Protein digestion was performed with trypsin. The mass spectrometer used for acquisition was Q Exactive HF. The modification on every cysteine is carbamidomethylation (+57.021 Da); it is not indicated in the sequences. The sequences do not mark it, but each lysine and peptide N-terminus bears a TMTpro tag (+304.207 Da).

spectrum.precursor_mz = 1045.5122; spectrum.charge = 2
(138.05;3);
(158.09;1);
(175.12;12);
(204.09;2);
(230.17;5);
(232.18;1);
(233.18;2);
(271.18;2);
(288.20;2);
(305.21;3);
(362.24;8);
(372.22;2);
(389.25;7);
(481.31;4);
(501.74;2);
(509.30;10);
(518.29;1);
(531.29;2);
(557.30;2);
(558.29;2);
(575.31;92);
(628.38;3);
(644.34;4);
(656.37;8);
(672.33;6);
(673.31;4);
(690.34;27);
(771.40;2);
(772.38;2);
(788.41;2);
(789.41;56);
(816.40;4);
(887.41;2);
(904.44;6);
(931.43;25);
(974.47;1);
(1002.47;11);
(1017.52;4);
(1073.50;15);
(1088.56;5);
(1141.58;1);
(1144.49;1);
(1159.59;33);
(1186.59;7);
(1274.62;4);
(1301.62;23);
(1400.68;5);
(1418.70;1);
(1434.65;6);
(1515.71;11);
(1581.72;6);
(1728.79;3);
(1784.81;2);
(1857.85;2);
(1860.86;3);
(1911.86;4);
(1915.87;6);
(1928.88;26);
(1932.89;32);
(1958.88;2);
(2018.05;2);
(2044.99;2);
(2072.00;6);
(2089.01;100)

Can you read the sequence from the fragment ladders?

The precursor, m/z 1045.5122 with charge state 2+, has neutral mass 2089.010 Da.

y ions read from the C-terminal end; the starting point is water plus a proton (19.018):
y1 175.12: +156.10 = R
y2 288.20: +113.08 = L/I
y3 389.25: +101.05 = T
y4 518.29: +129.04 = E
y5 575.31: +57.02 = G
y6 690.34: +115.03 = D
y7 789.41: +99.07 = V
y8 904.44: +115.03 = D
y9 1017.52: +113.08 = L/I
y10 1088.56: +71.04 = A
y11 1159.59: +71.03 = A
y12 1274.62: +115.03 = D
y13 1434.65: +160.03 = C(+57.02)
y14 1581.72: +147.07 = F
y15 1728.79: +147.07 = F
Between the last y ion and the whole peptide (MH+): 361.23 = G with the terminal +304.21

The b ions, taken from the N-terminus, build up from a proton (1.007):
b1 362.24: +361.23 = G with the terminal +304.21
b2 509.30: +147.06 = F
b3 656.37: +147.07 = F
b4 816.40: +160.03 = C(+57.02)
b5 931.43: +115.03 = D
b6 1002.47: +71.04 = A
b7 1073.50: +71.03 = A
b8 1186.59: +113.09 = L/I
b9 1301.62: +115.03 = D
b10 1400.68: +99.06 = V
b11 1515.71: +115.03 = D

The spectrum matches GFFCDAALDVDGETLR, whose calculated mass is 2089.011 Da. These steps cannot tell L from I.

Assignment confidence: 0.99
Annotated peaks: y1-NH3 (158.09); y1 (175.12); y2-NH3 (271.18); y2 (288.20); intact tag (305.21); b1 (362.24); y3-NH3 (372.22); y3 (389.25); a2 (481.31); b2 (509.30); y4 (518.29); y5-H2O (557.30); y5-NH3 (558.29); y5 (575.31); a3 (628.38); b3 (656.37); y6-H2O (672.33); y6-NH3 (673.31); y6 (690.34); y7-H2O (771.40); y7-NH3 (772.38); a4 (788.41); y7 (789.41); b4 (816.40); y8-NH3 (887.41); y8 (904.44); b5 (931.43); a6 (974.47); b6 (1002.47); y9 (1017.52); b7 (1073.50); y10 (1088.56); y11-H2O (1141.58); y11 (1159.59); b8 (1186.59); y12 (1274.62); b9 (1301.62); b10 (1400.68); y13 (1434.65); b11 (1515.71); y14 (1581.72); y15 (1728.79); b14-H2O (1784.81)